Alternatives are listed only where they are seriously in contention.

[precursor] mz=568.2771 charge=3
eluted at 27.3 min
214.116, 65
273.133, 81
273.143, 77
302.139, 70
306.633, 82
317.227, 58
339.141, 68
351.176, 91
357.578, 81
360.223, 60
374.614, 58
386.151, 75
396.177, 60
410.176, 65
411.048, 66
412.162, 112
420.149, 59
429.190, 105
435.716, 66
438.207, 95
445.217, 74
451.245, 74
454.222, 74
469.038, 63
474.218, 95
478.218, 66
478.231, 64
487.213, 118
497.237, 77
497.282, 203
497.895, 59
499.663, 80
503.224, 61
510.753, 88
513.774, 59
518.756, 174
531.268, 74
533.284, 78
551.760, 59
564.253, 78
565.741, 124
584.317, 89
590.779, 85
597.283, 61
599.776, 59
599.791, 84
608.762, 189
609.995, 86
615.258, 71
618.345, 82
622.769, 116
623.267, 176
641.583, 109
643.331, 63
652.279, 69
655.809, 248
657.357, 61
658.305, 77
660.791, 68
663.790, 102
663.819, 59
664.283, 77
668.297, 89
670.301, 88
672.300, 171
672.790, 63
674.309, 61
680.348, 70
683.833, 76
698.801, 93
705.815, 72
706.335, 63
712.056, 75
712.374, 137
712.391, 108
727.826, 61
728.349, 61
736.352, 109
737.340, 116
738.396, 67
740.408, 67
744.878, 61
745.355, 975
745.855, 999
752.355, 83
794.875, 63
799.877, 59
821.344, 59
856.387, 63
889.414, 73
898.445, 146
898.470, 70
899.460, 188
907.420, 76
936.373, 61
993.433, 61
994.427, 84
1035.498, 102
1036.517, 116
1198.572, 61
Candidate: [Carbamidomethyl]-GVYQYHWQSHNVK (prob. 80%)
Observed mass: 1701.809 Da
Fragment assignments: 214.12 b(2)+, 339.14 int. SHN, 351.18 int. HNV, 360.22 y(3)+, 429.19 int. QYH, 438.21 int. SHNV, 487.21 b(7)-H2O++, 497.24 y(11)+++, 497.28 y(4)+, 584.32 y(5)+, 590.78 y(9)-H2O++, 599.79 y(9)++, 663.79 b(10)-NH3++, 663.82 y(10)++, 668.30 b(5)+, 672.30 b(10)++, 712.37 y(6)+, 736.35 y(11)-H2O++, 745.36 y(11)++, 745.86 y(11)++ iso1, 794.88 y(12)++, 898.45 y(7)+, 1035.50 y(8)+, 1198.57 y(9)+

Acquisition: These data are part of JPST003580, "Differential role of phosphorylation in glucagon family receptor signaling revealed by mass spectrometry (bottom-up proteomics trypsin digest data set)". This sample is of Homo sapiens origin. Experimental condition: strain: FreeStyle 293-F; material: cells; treatment: vehicle (DMSO); time: 10 min. Protein cleavage by trypsin.